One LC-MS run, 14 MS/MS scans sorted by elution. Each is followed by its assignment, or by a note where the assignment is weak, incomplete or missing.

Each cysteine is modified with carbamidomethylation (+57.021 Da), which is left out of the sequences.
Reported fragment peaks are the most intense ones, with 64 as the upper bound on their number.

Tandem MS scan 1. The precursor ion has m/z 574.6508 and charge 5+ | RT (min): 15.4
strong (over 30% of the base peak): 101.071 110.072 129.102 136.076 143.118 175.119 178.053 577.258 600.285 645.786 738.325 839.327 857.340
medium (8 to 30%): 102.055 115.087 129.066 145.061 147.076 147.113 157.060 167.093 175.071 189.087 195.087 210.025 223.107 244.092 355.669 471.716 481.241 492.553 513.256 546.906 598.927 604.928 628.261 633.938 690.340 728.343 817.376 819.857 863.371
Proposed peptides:
1) SEQHGSSSGLSSSYGQHGSGSHQSSGHGR, probability 0.90
What each peak is: {"immonium Q": 101.071, "immonium E": 102.055, "immonium H": 110.072, "immonium Y": 136.076, "int. GS": 145.061, "int. SS-CO": 147.076, "int. SS-H2O": 157.060, "int. HG-CO": 167.093, "int. SS": 175.071, "y(1)": 175.119, "a(2)": 189.087, "int. HG": 195.087, "y(7)-H2O++": 355.669, "y(15)+++": 492.553, "y(5)": 513.256, "y(16)+++": 546.906, "y(12)++": 577.258, "y(6)": 600.285, "y(18)+++": 604.928, "y(19)+++": 633.938, "y(13)++": 645.786, "y(7)": 728.343, "y(15)++": 738.325, "y(16)++": 819.857, "b(9)-H2O": 839.327, "b(9)": 857.340, "y(17)++": 863.371}

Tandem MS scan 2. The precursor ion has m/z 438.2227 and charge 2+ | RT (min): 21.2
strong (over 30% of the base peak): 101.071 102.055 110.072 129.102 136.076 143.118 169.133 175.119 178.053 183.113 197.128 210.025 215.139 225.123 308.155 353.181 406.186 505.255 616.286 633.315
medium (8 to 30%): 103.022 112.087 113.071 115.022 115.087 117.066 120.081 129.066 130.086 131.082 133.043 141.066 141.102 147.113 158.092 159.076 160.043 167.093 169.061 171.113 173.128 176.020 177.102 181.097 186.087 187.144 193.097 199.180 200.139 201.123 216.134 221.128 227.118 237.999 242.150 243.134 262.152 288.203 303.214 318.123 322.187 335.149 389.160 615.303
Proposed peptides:
1) ELQVACR, probability 0.95
What each peak is: {"immonium Q": 101.071, "a(1)": 102.055, "immonium R-NH3": 112.087, "immonium C(cam)": 133.043, "y(1)-NH3": 158.092, "y(1)": 175.119, "a(2)": 215.139, "b(2)-H2O": 225.123, "b(2)": 243.134, "y(2)-NH3": 318.123, "y(2)": 335.149, "b(3)-H2O": 353.181, "y(3)-NH3": 389.160, "y(3)": 406.186, "y(4)": 505.255, "y(5)-NH3": 616.286, "y(5)": 633.315}

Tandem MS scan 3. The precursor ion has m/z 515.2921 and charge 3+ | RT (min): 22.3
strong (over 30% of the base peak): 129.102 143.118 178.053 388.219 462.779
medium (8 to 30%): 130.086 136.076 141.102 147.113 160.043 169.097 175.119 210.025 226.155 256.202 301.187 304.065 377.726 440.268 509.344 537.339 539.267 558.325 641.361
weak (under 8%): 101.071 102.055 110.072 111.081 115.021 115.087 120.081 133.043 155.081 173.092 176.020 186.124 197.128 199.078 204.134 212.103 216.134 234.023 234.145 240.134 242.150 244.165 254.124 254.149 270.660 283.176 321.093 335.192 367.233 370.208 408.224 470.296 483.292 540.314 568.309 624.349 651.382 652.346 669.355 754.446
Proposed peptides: not identified

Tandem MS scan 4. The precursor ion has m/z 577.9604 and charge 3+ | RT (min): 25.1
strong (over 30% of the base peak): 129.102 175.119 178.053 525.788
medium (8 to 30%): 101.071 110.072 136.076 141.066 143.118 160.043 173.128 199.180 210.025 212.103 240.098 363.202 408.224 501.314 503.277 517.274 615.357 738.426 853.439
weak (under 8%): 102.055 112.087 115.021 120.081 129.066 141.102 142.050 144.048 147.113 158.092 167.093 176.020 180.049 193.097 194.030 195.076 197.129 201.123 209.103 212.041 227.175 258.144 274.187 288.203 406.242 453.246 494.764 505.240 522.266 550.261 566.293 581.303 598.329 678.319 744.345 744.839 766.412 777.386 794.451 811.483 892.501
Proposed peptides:
1) ILQNSDAHSTVYVER, probability 0.70
What each peak is: {"immonium Q": 101.071, "immonium E": 102.055, "immonium H": 110.072, "immonium R-NH3": 112.087, "immonium Y": 136.076, "y(1)-NH3": 158.092, "y(1)": 175.119, "a(2)": 199.180, "b(2)": 227.175, "y(9)-H2O++": 522.266, "y(4)": 566.293, "y(13)-H2O++": 744.345, "y(13)-NH3++": 744.839, "y(6)": 766.412, "y(7)": 853.439}

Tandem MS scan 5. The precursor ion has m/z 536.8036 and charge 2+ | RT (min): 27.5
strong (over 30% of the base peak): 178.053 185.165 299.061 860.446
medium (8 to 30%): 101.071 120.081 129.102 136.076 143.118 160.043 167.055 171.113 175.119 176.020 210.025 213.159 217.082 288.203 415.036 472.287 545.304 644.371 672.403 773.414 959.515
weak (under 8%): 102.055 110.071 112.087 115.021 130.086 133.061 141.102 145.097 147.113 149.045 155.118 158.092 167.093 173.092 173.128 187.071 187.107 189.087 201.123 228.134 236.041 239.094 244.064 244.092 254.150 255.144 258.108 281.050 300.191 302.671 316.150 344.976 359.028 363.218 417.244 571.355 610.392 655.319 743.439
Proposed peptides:
1) LVSEVQEIR, probability 0.99
What each peak is: {"immonium Q": 101.071, "immonium E": 102.055, "immonium R-NH3": 112.087, "y(1)-NH3": 158.092, "y(1)": 175.119, "a(2)": 185.165, "int. VS": 187.107, "int. SE-CO": 189.087, "b(2)": 213.159, "int. SE": 217.082, "int. VQ": 228.134, "int. QE": 258.108, "y(2)": 288.203, "b(3)": 300.191, "int. VSE": 316.150, "y(3)": 417.244, "y(4)": 545.304, "y(5)": 644.371, "y(6)": 773.414, "y(7)": 860.446, "y(8)": 959.515}

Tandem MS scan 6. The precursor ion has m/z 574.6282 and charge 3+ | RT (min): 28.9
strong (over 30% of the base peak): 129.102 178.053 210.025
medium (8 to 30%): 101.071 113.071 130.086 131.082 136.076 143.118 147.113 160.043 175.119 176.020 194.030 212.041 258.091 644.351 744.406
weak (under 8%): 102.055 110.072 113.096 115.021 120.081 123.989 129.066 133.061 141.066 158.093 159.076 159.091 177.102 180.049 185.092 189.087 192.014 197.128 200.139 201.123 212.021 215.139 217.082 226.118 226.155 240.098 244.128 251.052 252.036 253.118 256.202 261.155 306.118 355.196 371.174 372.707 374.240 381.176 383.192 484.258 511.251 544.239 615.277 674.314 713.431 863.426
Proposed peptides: unassigned

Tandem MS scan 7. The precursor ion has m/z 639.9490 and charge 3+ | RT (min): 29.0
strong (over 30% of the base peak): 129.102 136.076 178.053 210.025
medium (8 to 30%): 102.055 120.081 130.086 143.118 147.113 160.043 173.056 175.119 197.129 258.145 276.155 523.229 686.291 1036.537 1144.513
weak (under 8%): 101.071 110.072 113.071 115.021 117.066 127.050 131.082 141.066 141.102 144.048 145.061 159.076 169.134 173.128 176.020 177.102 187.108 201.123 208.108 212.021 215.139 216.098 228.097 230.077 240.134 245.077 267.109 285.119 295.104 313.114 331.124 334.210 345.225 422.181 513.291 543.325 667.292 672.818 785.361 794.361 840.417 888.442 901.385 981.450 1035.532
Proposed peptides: none found

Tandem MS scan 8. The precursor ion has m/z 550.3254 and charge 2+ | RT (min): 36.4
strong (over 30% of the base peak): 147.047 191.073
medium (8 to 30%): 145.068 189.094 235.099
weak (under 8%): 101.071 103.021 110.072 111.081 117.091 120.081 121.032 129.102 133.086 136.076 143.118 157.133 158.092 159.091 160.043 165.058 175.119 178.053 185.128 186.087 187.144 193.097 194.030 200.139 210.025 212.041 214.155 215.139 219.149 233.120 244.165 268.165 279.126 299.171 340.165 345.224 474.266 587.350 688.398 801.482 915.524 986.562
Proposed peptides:
1) IANLTLEGLR, probability 0.90
What each peak is: {"a(2)": 157.133, "y(1)-NH3": 158.092, "y(1)": 175.119, "b(2)": 185.128, "b(3)": 299.171, "y(3)": 345.224, "y(4)": 474.266, "y(5)": 587.350, "y(6)": 688.398, "y(7)": 801.482, "y(8)": 915.524, "y(9)": 986.562}

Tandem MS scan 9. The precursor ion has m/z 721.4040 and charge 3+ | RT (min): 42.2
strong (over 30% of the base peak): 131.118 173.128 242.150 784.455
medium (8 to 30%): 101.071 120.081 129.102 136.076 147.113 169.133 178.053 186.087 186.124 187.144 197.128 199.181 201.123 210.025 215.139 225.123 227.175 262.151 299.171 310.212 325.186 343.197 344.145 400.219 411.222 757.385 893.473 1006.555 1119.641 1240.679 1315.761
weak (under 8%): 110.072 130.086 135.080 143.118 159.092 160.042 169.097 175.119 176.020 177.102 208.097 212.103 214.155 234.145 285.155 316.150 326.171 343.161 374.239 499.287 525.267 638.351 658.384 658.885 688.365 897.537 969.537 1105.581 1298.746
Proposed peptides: unknown

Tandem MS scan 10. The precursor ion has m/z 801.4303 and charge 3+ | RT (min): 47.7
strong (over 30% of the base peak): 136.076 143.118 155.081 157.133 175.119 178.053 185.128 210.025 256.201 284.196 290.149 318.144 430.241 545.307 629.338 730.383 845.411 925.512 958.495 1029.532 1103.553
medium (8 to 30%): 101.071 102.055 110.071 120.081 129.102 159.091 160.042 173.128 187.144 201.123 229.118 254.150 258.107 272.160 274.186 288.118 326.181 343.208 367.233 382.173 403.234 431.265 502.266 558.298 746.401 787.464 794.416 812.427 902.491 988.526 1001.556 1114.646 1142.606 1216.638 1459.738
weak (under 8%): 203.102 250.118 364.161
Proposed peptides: unknown

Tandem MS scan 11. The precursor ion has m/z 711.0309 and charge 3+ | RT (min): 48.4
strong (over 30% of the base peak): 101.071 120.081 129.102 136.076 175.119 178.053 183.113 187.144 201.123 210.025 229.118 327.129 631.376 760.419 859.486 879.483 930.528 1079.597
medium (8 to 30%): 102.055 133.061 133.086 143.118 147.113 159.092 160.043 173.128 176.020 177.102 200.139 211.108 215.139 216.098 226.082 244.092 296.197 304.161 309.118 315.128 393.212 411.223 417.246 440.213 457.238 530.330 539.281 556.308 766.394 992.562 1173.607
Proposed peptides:
1) QSQLVESSVNEAVETILER, probability 0.99
What each peak is: {"a(1)": 101.071, "immonium E": 102.055, "y(1)": 175.119, "b(2)": 216.098, "y(2)": 304.161, "int. NEA": 315.128, "b(3)-NH3": 327.129, "y(3)": 417.246, "b(4)-NH3": 440.213, "b(4)": 457.238, "y(4)": 530.330, "b(5)-NH3": 539.281, "b(5)": 556.308, "y(5)": 631.376, "y(6)": 760.419, "y(7)": 859.486, "y(8)": 930.528, "y(10)": 1173.607}
Probable co-eluting peptide: EVLSLLDDYLIK [z=2] - y(1) 147.113, b(2) 229.118, y(6) 766.394, y(7) 879.483, y(8) 992.562, y(9) 1079.597

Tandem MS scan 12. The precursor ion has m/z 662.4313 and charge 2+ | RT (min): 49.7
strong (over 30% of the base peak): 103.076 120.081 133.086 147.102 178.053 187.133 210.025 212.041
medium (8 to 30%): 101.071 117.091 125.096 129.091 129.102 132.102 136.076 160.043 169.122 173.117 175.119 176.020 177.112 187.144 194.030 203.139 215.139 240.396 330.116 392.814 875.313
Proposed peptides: unidentified

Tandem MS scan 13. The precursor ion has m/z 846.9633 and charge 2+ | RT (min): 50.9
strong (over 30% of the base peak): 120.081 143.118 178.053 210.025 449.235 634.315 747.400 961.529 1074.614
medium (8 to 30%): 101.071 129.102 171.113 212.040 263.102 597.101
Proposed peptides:
1) GLFDSVLLTLGQAGSSK, probability 0.90
What each peak is: {"immonium Q": 101.071, "immonium F": 120.081, "y(1)-H2O": 129.102, "a(2)": 143.118, "b(2)": 171.113, "int. FD": 263.102, "y(5)": 449.235, "y(7)": 634.315, "y(8)": 747.400, "y(10)": 961.529, "y(11)": 1074.614}

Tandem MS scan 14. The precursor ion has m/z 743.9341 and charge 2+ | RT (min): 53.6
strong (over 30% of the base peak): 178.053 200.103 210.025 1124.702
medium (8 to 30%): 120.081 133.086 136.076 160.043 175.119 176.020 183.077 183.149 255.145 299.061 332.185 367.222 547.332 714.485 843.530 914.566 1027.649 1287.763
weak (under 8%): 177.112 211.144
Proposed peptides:
1) AQYPLAELVTLLR, probability 0.99
What each peak is: {"immonium Y": 136.076, "y(1)": 175.119, "b(2)-NH3": 183.077, "int. PL-CO": 183.149, "b(2)": 200.103, "int. PL": 211.144, "y(6)": 714.485, "y(7)": 843.530, "y(8)": 914.566, "y(9)": 1027.649, "y(10)": 1124.702, "y(11)": 1287.763}

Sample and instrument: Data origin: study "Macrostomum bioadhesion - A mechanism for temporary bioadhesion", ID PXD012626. Sample organism: Macrostomum lignano. Sample conditions: strain: DV1; material: adhesive footprints. Digestion of the proteins employed trypsin. Acquisition: HCD on Q Exactive.